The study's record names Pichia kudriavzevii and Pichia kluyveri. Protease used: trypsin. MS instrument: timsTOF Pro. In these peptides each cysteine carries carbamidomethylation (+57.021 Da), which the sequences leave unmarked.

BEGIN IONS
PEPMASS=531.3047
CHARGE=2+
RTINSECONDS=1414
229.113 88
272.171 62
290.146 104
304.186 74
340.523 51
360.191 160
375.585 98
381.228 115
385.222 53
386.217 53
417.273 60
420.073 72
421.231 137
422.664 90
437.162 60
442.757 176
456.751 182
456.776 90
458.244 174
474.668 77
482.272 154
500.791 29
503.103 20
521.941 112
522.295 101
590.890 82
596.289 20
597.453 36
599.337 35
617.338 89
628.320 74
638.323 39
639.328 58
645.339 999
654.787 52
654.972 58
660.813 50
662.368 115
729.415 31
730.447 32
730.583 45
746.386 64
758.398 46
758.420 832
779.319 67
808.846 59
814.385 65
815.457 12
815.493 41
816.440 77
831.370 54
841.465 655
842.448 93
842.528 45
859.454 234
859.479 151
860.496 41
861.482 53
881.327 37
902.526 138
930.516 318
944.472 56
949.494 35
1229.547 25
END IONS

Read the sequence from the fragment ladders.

The neutral mass calculated from the precursor m/z 531.3047 and charge 2+ is 1060.595 Da.

The b series is read from the N-terminus and starts from a proton (1.007):
b(n) 385.222: +384.215 = a stretch of undetermined residues
b(n) 482.272: +97.050 = P
b(n) 645.339: +163.067 = Y
b(n) 758.420: +113.081 = L/I
b(n) 859.479: +101.059 = T
b(n) 930.516: +71.037 = A
The whole peptide (MH+ - H2O) lies 113.08 above the last b ion, matching L/I

What the steps support is [gap 384.215]PYLTAL; they leave the rest open. Mass does not tell L from I, so L stands for either.

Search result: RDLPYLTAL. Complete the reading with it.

384.215 = RDL (calculated 384.212)
The whole peptide comes to 1060.592 Da, against 1060.595 measured.

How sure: 99%
Identified fragments: y3 304.19, y4 417.27, b3 385.22, b4 482.27, b5 645.34, b6 758.42, b7 859.48, b8 930.52, b5-17 628.32, b7-18 841.47, b7-17 842.45, b7-18^2+ 421.23, b8-18^2+ 456.75, p-18^2+ 522.30